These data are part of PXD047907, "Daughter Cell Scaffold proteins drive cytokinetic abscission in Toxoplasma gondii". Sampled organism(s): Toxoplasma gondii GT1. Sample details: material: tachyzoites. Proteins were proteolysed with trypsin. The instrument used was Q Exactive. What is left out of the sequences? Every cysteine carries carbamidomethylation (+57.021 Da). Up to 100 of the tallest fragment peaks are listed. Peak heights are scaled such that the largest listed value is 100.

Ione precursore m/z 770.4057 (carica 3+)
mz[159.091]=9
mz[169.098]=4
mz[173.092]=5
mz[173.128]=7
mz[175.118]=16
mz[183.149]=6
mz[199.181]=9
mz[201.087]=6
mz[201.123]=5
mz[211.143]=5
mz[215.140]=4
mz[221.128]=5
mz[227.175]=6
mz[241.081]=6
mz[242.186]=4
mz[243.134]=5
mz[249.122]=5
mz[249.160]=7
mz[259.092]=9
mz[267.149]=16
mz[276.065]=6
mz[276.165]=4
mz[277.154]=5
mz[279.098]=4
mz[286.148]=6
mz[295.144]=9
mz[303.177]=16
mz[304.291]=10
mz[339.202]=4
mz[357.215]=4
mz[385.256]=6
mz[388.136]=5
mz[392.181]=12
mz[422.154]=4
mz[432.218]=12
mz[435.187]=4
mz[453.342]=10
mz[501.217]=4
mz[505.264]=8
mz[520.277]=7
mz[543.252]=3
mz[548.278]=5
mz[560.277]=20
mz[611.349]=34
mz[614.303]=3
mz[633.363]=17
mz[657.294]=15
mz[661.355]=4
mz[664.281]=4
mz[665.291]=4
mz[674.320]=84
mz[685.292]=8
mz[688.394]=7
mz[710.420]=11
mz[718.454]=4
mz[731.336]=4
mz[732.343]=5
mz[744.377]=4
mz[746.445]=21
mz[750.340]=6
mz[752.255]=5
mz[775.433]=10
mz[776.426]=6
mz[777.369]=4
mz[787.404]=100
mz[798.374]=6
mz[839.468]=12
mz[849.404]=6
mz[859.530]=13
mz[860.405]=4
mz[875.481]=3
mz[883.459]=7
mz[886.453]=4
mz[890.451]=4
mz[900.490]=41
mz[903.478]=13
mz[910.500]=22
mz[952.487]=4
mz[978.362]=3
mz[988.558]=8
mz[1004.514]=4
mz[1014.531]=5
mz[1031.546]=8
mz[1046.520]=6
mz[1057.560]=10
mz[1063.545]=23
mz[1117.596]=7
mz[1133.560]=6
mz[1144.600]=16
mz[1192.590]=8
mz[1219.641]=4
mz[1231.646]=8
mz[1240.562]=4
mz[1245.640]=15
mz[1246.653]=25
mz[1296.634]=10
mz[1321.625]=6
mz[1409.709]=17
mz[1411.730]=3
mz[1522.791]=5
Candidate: IKDYLLLEEEYILNQEQR, 99%
Elemental formula: C104H165N25O34
Calculated mass: 2308.1951 Da
Error: +0.1 ppm
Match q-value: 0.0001
Order not shown by the fragments: I1-K2
Peak labels:
- 175.12: y1
- 199.18: int. LL-CO
- 215.14: int. LE-CO
- 227.18: int. LL
- 241.08: int. EE-H2O
- 242.19: b2
- 243.13: int. LE
- 249.16: int. YL-CO
- 259.09: int. EE
- 277.15: int. YL
- 279.10: int. DY
- 286.15: y2-NH3
- 303.18: y2
- 339.20: b3-H2O
- 357.22: b3
- 388.14: int. EEE
- 392.18: int. DYL
- 422.15: int. EEY
- 432.22: y3
- 501.22: int. LEEE
- 505.26: int. DYLL
- 520.28: b4
- 543.25: y4-NH3
- 560.28: y4
- 633.36: b5
- 657.29: y5-NH3
- 674.32: y5
- 746.45: b6
- 787.40: y6
- 859.53: b7
- 875.48: b14²⁺
- 883.46: y7-NH3
- 886.45: y14-H2O²⁺
- 900.49: y7
- 988.56: b8
- 1046.52: y8-NH3
- 1063.55: y8
- 1117.60: b9
- 1192.59: y9
- 1246.65: b10
- 1321.63: y10
- 1409.71: b11
- 1522.79: b12